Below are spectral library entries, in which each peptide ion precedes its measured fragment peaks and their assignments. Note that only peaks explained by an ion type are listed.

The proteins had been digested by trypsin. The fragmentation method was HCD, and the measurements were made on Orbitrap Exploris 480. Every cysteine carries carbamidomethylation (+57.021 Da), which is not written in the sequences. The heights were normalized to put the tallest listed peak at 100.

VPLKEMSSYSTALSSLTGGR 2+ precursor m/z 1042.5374
169.133 [22%] (a2)
197.128 [33%] (b2)
289.161 [16%] (y3)
310.211 [22%] (b3)
339.238 [33%] (int PLK)
390.209 [18%] (y4)
438.306 [39%] (b4)
549.341 [21%] (b5-18)
567.351 [49%] (b5)
590.328 [16%] (y6)
677.355 [41%] (y7)
698.392 [43%] (b6)
785.425 [28%] (b7)
790.442 [26%] (y8)
861.481 [23%] (y9)
872.452 [19%] (b8)
887.935 [69%] (y17^2)
944.484 [22%] (y18^2)
962.523 [26%] (y10)
993.002 [100%] (y19^2)
1033.531 [73%] (parent-18^2)
1035.512 [29%] (b9)
1049.555 [69%] (y11)
1122.554 [15%] (b10)
1212.623 [43%] (y12)
1299.650 [63%] (y13)
1386.686 [92%] (y14)
1407.717 [15%] (b13)
1517.725 [82%] (y15)
1646.769 [97%] (y16)
1774.865 [16%] (y17)
1887.950 [17%] (y18)
Match confidence: 0.99

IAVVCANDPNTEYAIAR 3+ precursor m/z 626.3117
136.076 [73%] (immonium Y)
157.133 [40%] (a2)
175.119 [41%] (y1)
185.128 [86%] (b2)
212.103 [23%] (int PN)
284.199 [51%] (b3)
430.277 [47%] (y4)
461.144 [37%] (int CAND)
508.761 [25%] (y9-18^2)
593.340 [92%] (y5)
722.383 [53%] (y6)
823.431 [49%] (y7)
843.401 [26%] (b8)
923.436 [100%] (b9-17)
1016.514 [30%] (y9-18)
1017.502 [41%] (y9-17)
1034.524 [39%] (y9)
Match confidence: 0.99

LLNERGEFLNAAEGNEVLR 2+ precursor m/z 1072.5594
175.119 [52%] (y1)
387.272 [16%] (y3)
626.362 [14%] (b5)
687.375 [41%] (y6)
812.426 [20%] (b7)
837.927 [31%] (y15^2)
887.445 [9%] (y8)
958.497 [12%] (y9)
959.499 [15%] (b8)
1055.534 [29%] (b9-17)
1063.552 [35%] (parent-18^2)
1064.047 [100%] (parent-17^2)
1185.644 [10%] (y11)
1186.645 [10%] (b10)
1332.710 [18%] (y12)
1457.736 [33%] (b13)
1518.737 [17%] (y14)
1757.877 [11%] (b16)
1970.016 [12%] (b18)
Match confidence: 0.99